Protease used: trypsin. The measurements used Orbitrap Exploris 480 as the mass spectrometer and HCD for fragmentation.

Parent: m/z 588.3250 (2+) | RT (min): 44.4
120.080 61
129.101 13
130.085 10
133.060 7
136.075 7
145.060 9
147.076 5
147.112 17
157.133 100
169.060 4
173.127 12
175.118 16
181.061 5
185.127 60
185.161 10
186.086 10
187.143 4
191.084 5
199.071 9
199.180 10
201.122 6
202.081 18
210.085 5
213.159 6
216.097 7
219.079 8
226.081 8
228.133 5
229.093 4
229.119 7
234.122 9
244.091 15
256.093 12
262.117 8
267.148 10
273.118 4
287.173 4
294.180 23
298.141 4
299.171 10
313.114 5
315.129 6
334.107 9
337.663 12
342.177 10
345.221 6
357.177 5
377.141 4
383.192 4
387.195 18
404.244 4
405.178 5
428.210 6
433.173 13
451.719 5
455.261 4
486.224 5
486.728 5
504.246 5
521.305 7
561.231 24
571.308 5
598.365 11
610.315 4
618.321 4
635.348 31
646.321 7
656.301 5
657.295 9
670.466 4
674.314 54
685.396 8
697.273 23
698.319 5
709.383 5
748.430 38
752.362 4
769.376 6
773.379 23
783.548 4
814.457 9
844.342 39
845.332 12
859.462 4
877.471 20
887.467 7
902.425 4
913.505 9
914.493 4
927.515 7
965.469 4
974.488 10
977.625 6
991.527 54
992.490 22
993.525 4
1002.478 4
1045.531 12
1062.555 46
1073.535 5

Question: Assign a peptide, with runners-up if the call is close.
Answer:
1. IANELNNIFK (prob. 99%)

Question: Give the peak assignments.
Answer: 120.080 [F immonium]; 129.101 [y1-H2O]; 130.085 [y1-NH3]; 147.112 [y1]; 157.133 [a2]; 185.127 [b2]; 186.086 [internal-AN]; 216.097 [internal-NE-CO]; 226.081 [internal-NE-H2O]; 228.133 [internal-LN]; 229.093 [internal-NN]; 244.091 [internal-NE]; 294.180 [y2]; 299.171 [b3]; 315.129 [internal-ANE]; 342.177 [internal-LNN]; 357.177 [internal-NEL]; 428.210 [b4]; 455.261 [internal-LNNI]; 521.305 [y4]; 618.321 [y5-NH3]; 635.348 [y5]; 748.430 [y6]; 752.362 [b7-NH3]; 769.376 [b7]; 859.462 [y7-H2O]; 877.471 [y7]; 974.488 [y8-NH3]; 991.527 [y8]; 1045.531 [y9-NH3]; 1062.555 [y9]

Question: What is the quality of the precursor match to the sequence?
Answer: Theory gives m/z 588.3246; the error is then +0.7 ppm.